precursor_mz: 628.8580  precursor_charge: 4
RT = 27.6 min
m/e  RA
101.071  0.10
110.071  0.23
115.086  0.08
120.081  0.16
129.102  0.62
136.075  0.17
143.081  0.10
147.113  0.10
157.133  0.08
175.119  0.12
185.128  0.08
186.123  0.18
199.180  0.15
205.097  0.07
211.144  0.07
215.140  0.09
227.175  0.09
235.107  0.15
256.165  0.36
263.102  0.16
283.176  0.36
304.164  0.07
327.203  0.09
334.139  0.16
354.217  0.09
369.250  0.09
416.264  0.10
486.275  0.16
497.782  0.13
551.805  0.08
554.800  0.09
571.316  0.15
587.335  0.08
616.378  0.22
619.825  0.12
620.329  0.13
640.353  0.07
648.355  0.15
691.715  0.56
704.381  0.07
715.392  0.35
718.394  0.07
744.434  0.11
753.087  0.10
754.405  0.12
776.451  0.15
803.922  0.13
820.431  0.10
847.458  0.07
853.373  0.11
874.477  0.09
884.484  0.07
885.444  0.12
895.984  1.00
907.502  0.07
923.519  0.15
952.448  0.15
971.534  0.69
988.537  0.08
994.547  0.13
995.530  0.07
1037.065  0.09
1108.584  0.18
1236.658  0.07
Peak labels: 175.119 [y1 +R] | 304.164 [y2 +E] | 718.394 [y6] | 874.477 [y8 +GV] | 971.534 [y9 +P] | 486.275 [y9²⁺] | 1108.584 [y10 +H] | 554.800 [y10²⁺] | 1236.658 [y11 +Q] | 754.405 [y14²⁺ +TAV] | 847.458 [y16²⁺ +SV] | 895.984 [y17²⁺ +P] | 640.353 [y18³⁺ +K] | 988.537 [y19²⁺ +G] | 1037.065 [y20²⁺ +P] | 691.715 [y20³⁺] | 715.392 [y21³⁺ +A] | 753.087 [y22³⁺ +I] | 143.081 [b2 +AA] | 256.165 [b3 +I] | 369.250 [b4 +I] | 115.086 [a2] | 157.133 [AI-CO internal] | 185.128 [AI internal] | 186.123 [GK internal] | 199.180 [II-CO internal] | 227.175 [II internal] | 283.176 [PGK internal] | 101.071 [imm. Q] | 110.071 [imm. H]
Putative peptide: AAIIAPGKPSVTAVQHPGVMAVIER [high]
Calculated monoisotopic mass: 2511.3995 Da
Precursor mass error: +1.3 ppm
Matched intensity: 57%
Protein: Dihydrofolate synthase/folylpolyglutamate synthase (Amuc_0918, B2UQL5)
Protein positions: 181-205
Protein's organism: Akkermansia muciniphila
Neutral mass: 2511.403 Da
Order taken from the database: S10-V11, T12-V14, G18-V19, M20-I23
Another precursor seems to contribute: DFAFKLEGTTK (2+), giving 147.113 [y1] | 263.102 [b2] | 334.139 [b3] | 648.355 [y6] | 776.451 [y7] | 923.519 [y8]

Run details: The biological source of the sample is Akkermansia muciniphila ATCC BAA-835. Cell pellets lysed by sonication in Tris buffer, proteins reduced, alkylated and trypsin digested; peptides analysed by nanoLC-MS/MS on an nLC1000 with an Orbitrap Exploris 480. Sample details: strain: MucT (ATCC BAA-835); material: cells; medium: basal medium; treatment: vehicle control; time: 21 h. Peptides were generated by digestion with trypsin. Instrument: Orbitrap Exploris 480, HCD.